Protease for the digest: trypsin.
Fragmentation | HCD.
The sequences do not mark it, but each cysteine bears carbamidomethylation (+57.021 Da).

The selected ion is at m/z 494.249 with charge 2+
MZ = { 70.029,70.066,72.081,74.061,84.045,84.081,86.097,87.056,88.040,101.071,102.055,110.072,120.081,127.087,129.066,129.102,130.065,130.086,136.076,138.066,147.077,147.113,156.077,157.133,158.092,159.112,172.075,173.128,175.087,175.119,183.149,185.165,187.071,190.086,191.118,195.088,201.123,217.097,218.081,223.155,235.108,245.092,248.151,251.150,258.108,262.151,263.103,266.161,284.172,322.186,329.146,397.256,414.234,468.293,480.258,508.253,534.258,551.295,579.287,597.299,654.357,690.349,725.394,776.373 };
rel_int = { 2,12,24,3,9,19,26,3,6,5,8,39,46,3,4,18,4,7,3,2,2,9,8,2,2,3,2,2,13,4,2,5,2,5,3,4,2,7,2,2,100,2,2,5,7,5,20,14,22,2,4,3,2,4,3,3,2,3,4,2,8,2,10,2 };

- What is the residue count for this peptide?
  Residue count: 9.

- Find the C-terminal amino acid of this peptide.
  Lysine (K)

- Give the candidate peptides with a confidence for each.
  DFAGEALHK, confident

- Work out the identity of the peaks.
    84.05 Imm-E-H2O
  84.08 Imm-K-NH3
  86.10 Imm-L/I
  88.04 a1
  101.07 internal-AG-CO
  102.06 Imm-E
  110.07 Imm-H
  120.08 Imm-F
  129.07 internal-AG
  129.10 y1-H2O
  130.09 y1-NH3
  147.11 y1
  187.07 internal-GE
  223.16 internal-LH-CO
  235.11 a2
  245.09 b2-H2O
  251.15 internal-LH
  258.11 internal-AGE
  263.10 b2
  266.16 y2-H2O
  284.17 y2
  322.19 internal-ALH
  329.15 internal-AGEA
  397.26 y3
  468.29 y4
  654.36 y6
  725.39 y7

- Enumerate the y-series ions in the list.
  y1, y2, y3, y4, y6 and y7.

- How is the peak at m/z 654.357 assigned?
  The peak at m/z 654.357 comes from y6, that is, the last 6 residues (GEALHK), charge 1+.

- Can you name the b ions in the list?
  b2.